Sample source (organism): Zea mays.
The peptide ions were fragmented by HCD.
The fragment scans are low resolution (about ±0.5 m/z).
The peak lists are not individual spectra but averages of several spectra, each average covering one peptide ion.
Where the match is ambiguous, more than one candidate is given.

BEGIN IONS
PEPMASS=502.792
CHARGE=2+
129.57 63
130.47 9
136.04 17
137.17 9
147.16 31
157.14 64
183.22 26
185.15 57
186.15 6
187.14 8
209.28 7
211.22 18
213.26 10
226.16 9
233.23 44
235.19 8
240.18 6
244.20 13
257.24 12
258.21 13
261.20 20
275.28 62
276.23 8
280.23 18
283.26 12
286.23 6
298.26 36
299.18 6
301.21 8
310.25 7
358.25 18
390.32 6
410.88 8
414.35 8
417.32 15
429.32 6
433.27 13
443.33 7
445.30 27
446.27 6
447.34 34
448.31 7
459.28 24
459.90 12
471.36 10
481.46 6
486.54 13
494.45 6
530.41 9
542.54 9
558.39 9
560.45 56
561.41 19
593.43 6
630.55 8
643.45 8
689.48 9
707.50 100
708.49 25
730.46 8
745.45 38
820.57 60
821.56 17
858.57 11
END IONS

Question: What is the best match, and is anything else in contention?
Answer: SPLFIGDKK 99%

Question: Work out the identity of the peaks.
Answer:
  147.16 y1
  157.14 a2
  185.15 b2
  257.24 y2-H2O
  258.21 y2-NH3
  275.28 y2
  280.23 b3-H2O
  298.26 b3
  390.32 y3
  410.88 y7++
  417.32 a4
  429.32 y4-H2O
  445.30 b4
  446.27 b4 13C
  447.34 y4
  448.31 y4 13C
  530.41 a5
  558.39 b5
  560.45 y5
  561.41 y5 13C
  689.48 y6-H2O
  707.50 y6
  708.49 y6 13C
  730.46 b7
  820.57 y7
  821.56 y7 13C
  858.57 b8

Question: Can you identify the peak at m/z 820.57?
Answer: Peak at m/z 820.57, assigned y7: the last 7 residues (LFIGDKK), charge 1+.

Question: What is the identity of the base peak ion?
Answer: It is y6 at m/z 707.50: the last 6 residues (FIGDKK), charge 1+.

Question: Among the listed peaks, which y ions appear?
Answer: y1, y2, y3, y4, y5, y6 and y7.